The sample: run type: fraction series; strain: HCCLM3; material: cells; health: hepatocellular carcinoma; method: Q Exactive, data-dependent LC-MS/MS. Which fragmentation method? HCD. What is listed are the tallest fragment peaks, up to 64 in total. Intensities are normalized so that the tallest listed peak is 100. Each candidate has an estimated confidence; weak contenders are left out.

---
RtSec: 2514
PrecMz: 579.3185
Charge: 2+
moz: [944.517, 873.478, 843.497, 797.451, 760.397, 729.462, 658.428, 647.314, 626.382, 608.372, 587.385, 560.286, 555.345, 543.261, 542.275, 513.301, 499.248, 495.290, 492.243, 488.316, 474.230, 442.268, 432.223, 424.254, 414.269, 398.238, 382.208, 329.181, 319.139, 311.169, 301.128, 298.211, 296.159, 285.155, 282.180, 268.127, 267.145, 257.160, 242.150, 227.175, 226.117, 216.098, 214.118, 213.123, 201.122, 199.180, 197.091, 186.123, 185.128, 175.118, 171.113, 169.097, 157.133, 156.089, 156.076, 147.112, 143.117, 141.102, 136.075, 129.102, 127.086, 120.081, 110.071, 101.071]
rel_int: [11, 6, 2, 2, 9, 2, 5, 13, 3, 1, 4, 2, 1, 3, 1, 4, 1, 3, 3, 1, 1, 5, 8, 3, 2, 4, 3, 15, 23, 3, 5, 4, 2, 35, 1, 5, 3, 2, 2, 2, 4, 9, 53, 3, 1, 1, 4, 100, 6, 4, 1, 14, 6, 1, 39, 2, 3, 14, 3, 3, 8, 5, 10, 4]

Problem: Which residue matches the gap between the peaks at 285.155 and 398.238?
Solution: With a residue mass of 113.084, leucine or isoleucine (L/I) matches the gap of 113.083.

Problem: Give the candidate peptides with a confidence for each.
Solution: {"NVALLSQLYH": "almost certain, 99%"}

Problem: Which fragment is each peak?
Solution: 156.08 [y1]; 319.14 [y2]; 432.22 [y3]; 560.29 [y4]; 647.31 [y5]; 760.40 [y6]; 873.48 [y7]; 944.52 [y8]; 214.12 [b2]; 285.16 [b3]; 398.24 [b4]; 301.13 [y2-H2O]; 197.09 [b2-NH3]; 267.15 [b3-H2O]; 268.13 [b3-NH3]; 186.12 [a2]; 257.16 [a3]; 143.12 [int(VA-CO)]; 157.13 [int(AL-CO)]; 171.11 [int(VA)]; 185.13 [int(AL)]; 199.18 [int(LL-CO)]; 201.12 [int(LS)]; 216.10 [int(SQ)]; 227.18 [int(LL)]; 242.15 [int(QL)]; 298.21 [int(ALL)]; 311.17 [int(LSQ-H2O)]; 329.18 [int(LSQ)]; 442.27 [int(LLSQ)]; 492.24 [int(SQLY)]; 101.07 [imm Q]; 110.07 [imm H]; 136.08 [imm Y]

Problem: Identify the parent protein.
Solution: ELAV-like protein 1 (ELAVL1, Q15717), residues 192 to 201.

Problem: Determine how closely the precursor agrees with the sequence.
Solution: The calculated m/z comes out at 579.3193, for an error of -1.4 ppm.